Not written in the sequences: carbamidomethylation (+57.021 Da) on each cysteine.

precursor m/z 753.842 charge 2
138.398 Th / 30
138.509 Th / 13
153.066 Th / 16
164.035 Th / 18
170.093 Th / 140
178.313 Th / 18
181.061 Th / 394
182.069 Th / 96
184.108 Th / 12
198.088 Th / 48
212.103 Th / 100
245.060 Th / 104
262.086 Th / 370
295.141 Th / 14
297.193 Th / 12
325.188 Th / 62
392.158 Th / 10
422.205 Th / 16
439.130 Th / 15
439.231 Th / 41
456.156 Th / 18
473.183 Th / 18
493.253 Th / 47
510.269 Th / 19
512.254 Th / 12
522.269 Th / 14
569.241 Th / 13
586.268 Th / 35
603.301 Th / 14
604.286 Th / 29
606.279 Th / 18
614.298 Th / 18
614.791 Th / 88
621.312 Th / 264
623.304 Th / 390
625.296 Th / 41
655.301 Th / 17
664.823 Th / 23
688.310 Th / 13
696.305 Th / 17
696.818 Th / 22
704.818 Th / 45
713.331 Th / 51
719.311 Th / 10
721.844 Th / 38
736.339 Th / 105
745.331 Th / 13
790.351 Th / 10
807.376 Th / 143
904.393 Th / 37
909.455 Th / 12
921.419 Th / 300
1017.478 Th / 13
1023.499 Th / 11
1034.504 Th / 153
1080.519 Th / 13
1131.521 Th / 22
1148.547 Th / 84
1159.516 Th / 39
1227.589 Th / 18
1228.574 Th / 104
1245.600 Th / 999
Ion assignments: int. PN-CO at 184.11 | b_2-CH4SO at 198.09 | int. PN at 212.10 | b_2-NH3 at 245.06 | b_2 at 262.09 | b_3-CH4SO at 295.14 | int. PNL at 325.19 | int. PNLN at 439.23 | b_4-NH3 at 456.16 | b_4 at 473.18 | y_4 at 493.25 | int. PNLNA at 510.27 | b_5-CH4SO at 522.27 | b_5-NH3 at 569.24 | b_5 at 586.27 | y_5-NH3 at 604.29 | y_11-H2O(2+) at 614.30 | y_11-NH3(2+) at 614.79 | y_5 at 621.31 | y_11(2+) at 623.30 | int. PNLNAD at 625.30 | y_12-CH4SO(2+) at 664.82 | y_12-NH3(2+) at 688.31 | y_12(2+) at 696.82 | y_6-NH3 at 719.31 | precursor-CH4SO(2+) at 721.84 | y_6 at 736.34 | precursor-NH3(2+) at 745.33 | y_7-NH3 at 790.35 | y_7 at 807.38 | y_8-NH3 at 904.39 | y_8 at 921.42 | y_9-NH3 at 1017.48 | y_9 at 1034.50 | y_10-NH3 at 1131.52 | y_10 at 1148.55 | y_11-H2O at 1227.59 | y_11-NH3 at 1228.57 | y_11 at 1245.60
Interpretation: NM(+15.99)PNLNADQRNGF
Confidence in the match: very high, 99%
Formula: C61H95N21O22S
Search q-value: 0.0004
Protein: Immunoglobulin G-binding protein A (spa, P38507)
Order taken from the database: R10-F13

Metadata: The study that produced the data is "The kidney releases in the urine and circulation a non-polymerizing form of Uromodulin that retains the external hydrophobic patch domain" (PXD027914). Organism of origin: Homo sapiens. The sample: method: Orbitrap Fusion Lumos, chymotrypsin digest, EThcD. The proteins underwent chymotrypsin digestion. Fragmentation method: HCD.